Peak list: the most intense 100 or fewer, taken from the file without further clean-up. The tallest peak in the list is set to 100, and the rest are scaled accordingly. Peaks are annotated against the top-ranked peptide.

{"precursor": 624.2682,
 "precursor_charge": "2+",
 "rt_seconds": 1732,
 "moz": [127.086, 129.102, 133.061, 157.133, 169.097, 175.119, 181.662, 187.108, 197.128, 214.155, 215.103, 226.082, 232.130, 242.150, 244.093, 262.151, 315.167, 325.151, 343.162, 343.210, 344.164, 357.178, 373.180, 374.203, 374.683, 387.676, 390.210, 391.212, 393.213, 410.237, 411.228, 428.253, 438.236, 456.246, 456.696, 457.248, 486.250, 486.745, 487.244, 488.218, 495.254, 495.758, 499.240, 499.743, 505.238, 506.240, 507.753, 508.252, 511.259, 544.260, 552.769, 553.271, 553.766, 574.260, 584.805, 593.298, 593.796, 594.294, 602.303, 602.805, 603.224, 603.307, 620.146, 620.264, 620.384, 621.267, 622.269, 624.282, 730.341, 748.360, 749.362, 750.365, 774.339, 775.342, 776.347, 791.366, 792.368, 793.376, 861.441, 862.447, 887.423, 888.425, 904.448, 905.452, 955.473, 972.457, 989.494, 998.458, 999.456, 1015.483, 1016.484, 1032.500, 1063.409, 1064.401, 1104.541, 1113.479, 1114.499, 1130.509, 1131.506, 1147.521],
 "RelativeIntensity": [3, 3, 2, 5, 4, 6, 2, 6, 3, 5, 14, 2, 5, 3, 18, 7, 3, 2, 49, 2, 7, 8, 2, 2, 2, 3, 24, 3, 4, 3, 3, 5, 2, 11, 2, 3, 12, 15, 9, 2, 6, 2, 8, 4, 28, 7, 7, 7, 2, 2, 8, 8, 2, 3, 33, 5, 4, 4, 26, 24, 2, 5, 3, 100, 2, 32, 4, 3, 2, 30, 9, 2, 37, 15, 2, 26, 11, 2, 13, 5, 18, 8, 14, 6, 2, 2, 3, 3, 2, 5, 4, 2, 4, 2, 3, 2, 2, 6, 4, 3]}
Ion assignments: 175.119: y1 | 1063.409: y8 | 157.133: a2
Proposed peptide: AIDDYDDQHR
Chance of being right: 85%
Not ruled out: other [15%]
Mods: none | Chemical formula: C51H74N16O21 | Theoretical neutral mass: 1246.5214 Da | Protein match: Alpha-ketoglutarate-dependent sulfate ester dioxygenase (Rv3406, P9WKZ1) | Taxon: Mycobacterium tuberculosis | Neutral mass: 1246.522 Da | Order not shown by the fragments: A1-I2, D3-H9

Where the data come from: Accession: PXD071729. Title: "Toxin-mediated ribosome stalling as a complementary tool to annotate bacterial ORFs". The sample under study is from Mycobacterium tuberculosis H37Rv. Enzymatic digestion was performed using trypsin. Mass spectrometer: Orbitrap Eclipse.